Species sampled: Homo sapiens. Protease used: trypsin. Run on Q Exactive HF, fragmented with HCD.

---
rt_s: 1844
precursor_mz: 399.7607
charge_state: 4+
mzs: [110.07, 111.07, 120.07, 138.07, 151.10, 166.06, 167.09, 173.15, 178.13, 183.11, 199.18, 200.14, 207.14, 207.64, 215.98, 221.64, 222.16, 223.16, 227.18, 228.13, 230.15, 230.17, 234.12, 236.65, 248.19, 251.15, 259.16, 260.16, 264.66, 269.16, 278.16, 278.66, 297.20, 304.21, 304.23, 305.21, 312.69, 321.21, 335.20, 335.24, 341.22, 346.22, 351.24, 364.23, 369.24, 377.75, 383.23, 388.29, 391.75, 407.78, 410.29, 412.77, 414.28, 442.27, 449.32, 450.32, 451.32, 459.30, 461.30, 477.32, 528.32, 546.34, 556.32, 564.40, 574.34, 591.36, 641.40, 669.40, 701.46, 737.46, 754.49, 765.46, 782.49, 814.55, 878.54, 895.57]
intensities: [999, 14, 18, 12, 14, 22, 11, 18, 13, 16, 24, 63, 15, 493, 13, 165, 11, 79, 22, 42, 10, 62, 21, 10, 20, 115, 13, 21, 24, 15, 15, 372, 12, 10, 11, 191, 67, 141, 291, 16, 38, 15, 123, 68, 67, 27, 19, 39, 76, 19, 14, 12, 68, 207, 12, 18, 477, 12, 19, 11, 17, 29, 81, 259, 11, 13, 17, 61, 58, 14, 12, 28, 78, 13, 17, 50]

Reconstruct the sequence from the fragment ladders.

Precursor neutral mass is 1595.014 Da (m/z 399.7607, charge state 4+).

y series from the C-terminal end, starting value H2O + H+ (19.018):
y1 451.32: +432.30 = K(+304.21)
y2 564.40: +113.08 = L/I
y3 701.46: +137.06 = H
y4 814.55: +113.09 = L/I
Spacing between the final y ion and MH+: 781.47 = a gap (residues unknown)

From the N-terminus, the b series, with one proton (1.007) as its origin:
b1 442.27: +441.26 = H with the terminal +304.21
b2 556.32: +114.05 = N
b3 669.40: +113.08 = L/I
b4 782.49: +113.09 = L/I
b5 895.57: +113.08 = L/I
What remains between the final b ion and the whole peptide (MH+, less water)? 682.44 = a gap (residues unknown)

The matched sequence, (tmtpro)-HNLLLHLK(tmtpro), has a theoretical mass of 1595.017 Da. The ladders do not distinguish L from I.

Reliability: 99%
Fragment matches: 110.07 imm(H), 199.18 internal LL-CO, 200.14 internal NL-CO, 221.64 b(1)++, 223.16 internal LH-CO, 227.18 internal LL, 228.13 internal NL, 251.15 internal LH, 278.66 b(2)++, 305.21 intact tag, 335.20 b(3)++, 341.22 internal NLL, 351.24 y(3)++, 364.23 internal LLH, 383.23 b(4)-NH3++, 391.75 b(4)++, 407.78 y(4)++, 414.28 a(1), 442.27 b(1), 451.32 y(1), 477.32 internal LLLH, 528.32 a(2), 556.32 b(2), 564.40 y(2), 641.40 a(3), 669.40 b(3), 701.46 y(3), 754.49 a(4), 765.46 b(4)-NH3, 782.49 b(4), 814.55 y(4), 878.54 b(5)-NH3, 895.57 b(5)